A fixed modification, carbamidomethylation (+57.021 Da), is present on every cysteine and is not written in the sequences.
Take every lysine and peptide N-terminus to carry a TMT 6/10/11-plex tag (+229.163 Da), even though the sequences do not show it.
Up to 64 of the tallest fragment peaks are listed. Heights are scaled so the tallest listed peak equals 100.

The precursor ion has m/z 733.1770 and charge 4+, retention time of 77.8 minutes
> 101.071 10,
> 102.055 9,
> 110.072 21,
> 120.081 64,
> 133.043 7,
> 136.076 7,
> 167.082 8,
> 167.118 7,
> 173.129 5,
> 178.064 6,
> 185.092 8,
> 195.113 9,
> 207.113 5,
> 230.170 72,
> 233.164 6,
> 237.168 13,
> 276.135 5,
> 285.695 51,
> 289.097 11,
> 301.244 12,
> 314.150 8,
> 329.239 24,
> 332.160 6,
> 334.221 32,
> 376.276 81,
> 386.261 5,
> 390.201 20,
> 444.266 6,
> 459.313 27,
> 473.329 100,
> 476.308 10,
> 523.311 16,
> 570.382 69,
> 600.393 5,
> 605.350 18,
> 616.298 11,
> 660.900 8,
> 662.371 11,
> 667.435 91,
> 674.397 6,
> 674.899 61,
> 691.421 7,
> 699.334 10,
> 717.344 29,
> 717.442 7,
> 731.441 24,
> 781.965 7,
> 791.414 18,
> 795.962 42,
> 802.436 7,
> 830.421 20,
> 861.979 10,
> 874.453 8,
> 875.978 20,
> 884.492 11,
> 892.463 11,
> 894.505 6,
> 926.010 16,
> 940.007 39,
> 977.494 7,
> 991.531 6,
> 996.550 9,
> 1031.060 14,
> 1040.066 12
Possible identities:
#1 VFEGETVKLECQISAIPPPK | very strong, 99%
Monoisotopic mass: 2928.6603 Da; Backbone bonds with an ion: 18 of 19; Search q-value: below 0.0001; Source protein: Myotilin (Myot, Q9JIF9); Location: 358-377; Organism: Mus musculus; Neutral mass: 2928.679 Da; Order taken from the database: A15-I16
Assignments:
imm Q	101.071
imm E	102.055
imm F	120.081
imm C(cam)	133.043
int. PP-CO	167.118
int. PP	195.113
tag ion	230.170
y2^2	237.168
y3^2	285.695
int. CQ	289.097
a1	301.244
b1	329.239
y4^2	334.221
y1	376.276
y2	473.329
b2	476.308
y3	570.382
int. KLE	600.393
b3	605.350
b4	662.371
y4	667.435
b8^2	674.899
b9^2	731.441
b5	791.414
b10^2	795.962
b6-H2O	874.453
b11^2	875.978
b6	892.463
b12^2	940.007
b7	991.531
b13^2	996.550
b14-H2O^2	1031.060
b14^2	1040.066

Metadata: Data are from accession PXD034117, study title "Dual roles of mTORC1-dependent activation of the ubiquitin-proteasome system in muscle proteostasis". Sample: Mus musculus. Experimental condition: material: skeletal muscle. Proteins were digested with trypsin. Recorded on Q Exactive HF.